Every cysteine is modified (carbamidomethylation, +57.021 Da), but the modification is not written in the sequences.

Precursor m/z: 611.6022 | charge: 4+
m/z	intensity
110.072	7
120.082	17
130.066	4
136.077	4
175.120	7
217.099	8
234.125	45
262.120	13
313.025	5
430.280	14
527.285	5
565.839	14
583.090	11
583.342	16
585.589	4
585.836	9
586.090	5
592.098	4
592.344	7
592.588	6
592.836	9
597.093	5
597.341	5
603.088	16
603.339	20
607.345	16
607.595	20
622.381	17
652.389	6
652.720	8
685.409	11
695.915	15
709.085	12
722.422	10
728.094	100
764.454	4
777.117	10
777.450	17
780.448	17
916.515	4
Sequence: NFGAVLRSAHFLGVDKVITSRR, near certain
Modifications: none | Formula: C109H179N35O29 | Mass error: +7.7 ppm | Share of listed intensity explained: 72% | Bond coverage: 10 of 21 | Protein: rRNA methyltransferase 1, mitochondrial (MRM1, Q6IN84) | Protein positions: 158-179 | Organism: Homo sapiens | Precursor neutral mass: 2442.380 Da
What each peak is: y1+ +R = 175.12 | y7++ = 430.28 | y10++ +GVD = 565.84 | y11++ +L = 622.38 | y12++ +F = 695.92 | y17+++ = 652.39 | y18+++ +V = 685.41 | y19+++ +A = 709.09 | y20+++ +G = 728.09 | y21+++ +F = 777.12 | y21++++ = 583.09 | b2+ +NF = 262.12 | b10++ = 527.29 | a2+ = 234.13 | precursor-NH3++++ = 607.35 | H immonium = 110.07 | F immonium = 120.08 | y21++++ isotope = 583.34 | precursor-NH3++++ isotope = 607.60 | y17+++ isotope = 652.72 | y21+++ isotope = 777.45

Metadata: The biological source of the sample is Homo sapiens. Protein digestion was performed with trypsin. Fragment ions were generated by HCD.